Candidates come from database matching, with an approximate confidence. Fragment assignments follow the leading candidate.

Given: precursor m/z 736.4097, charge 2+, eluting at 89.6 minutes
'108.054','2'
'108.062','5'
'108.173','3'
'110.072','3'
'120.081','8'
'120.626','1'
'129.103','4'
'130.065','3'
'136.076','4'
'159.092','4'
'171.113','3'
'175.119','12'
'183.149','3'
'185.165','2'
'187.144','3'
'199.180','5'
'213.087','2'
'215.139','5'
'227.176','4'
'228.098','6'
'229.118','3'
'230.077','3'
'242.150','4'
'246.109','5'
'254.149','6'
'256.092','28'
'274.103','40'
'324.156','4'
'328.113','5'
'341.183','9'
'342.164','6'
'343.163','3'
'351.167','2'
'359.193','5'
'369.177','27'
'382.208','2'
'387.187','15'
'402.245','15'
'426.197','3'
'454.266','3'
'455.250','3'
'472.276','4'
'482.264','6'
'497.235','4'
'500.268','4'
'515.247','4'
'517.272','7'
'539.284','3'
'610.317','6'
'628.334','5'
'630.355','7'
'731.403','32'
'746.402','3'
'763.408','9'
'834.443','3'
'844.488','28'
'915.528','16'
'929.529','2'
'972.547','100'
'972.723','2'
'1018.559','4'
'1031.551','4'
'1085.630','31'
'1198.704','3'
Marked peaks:
- 175.119: y1
- 402.245: y3
- 517.272: y4
- 630.355: y5
- 731.403: y6
- 844.488: y7
- 915.528: y8
- 972.547: y9
- 1085.630: y10
- 1198.704: y11
- 274.103: b3
- 387.187: b4
- 500.268: b5
- 628.334: b7
- 256.092: b3-H2O
- 369.177: b4-H2O
- 482.264: b5-H2O
- 539.284: b6-H2O
- 610.317: b7-H2O
- 246.109: a3
- 359.193: a4
- 472.276: a5
- 171.113: int LG
- 187.144: int TL-CO
- 199.180: int LL-CO
- 215.139: int TL
- 227.176: int LL
- 229.118: int LD
- 230.077: int DN
- 242.150: int LGA
- 343.163: int LDN
Leading candidate: DGTLLGAITLDNIR
Conf.: confident, 99%
Modifications: none
Molecular formula: C63H110N18O22
Precursor mass error: +0.4 ppm
Intensity explained: 78%
Bond coverage: 10 of 13
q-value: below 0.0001
Protein match: GCN5-related N-acetyltransferase (Pden_4313, A1BA33)
Precursor neutral mass: 1470.805 Da

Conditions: The sample was obtained from Paracoccus denitrificans SD1. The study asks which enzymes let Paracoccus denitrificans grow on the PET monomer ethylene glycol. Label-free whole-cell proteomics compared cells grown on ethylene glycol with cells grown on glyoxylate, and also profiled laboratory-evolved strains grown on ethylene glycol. The sample: material: cells. The digestion used trypsin. Recorded with HCD fragmentation (instrument: Orbitrap Exploris 480).